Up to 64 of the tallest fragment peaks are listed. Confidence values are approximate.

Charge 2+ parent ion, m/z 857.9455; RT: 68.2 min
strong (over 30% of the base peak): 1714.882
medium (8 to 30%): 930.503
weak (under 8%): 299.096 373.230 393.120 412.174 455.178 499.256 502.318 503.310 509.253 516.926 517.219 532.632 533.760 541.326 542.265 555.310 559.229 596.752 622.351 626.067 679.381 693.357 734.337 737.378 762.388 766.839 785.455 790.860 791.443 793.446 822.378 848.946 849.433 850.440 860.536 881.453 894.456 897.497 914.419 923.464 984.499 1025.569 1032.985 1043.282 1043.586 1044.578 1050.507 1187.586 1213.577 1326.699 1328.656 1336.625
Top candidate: IEDNSLLHQYLEIK (almost certain)
Elemental formula: C77H123N19O25; Calculated mass: 1713.8938 Da; Error: -10.1 ppm; Bond coverage: 8 of 13; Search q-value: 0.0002; Protein match: Glomulin, FKBP associated protein (GLMN, E1BA27); Measured neutral mass: 1713.876 Da
Fragment annotation: y4 (502.32), y6 (793.45), y7 (930.50), y8 (1043.59), y10(2+) (622.35), y11(2+) (679.38), b5 (559.23), b9 (1050.51), b10 (1213.58), y8-H2O (1025.57), b4-NH3 (455.18), precursor-H2O(2+) (848.95), precursor-NH3(2+) (849.43), precursor (1714.88), int LHQY (542.27)

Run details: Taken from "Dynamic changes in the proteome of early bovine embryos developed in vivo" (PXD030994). The sample material stems from Bos taurus. The sample: strain: Holstein (donor dams); material: pooled embryos; setting: developed in vivo; time: 8-12 cell stage. Protein digestion was performed with trypsin. Instrument for these spectra: timsTOF Pro.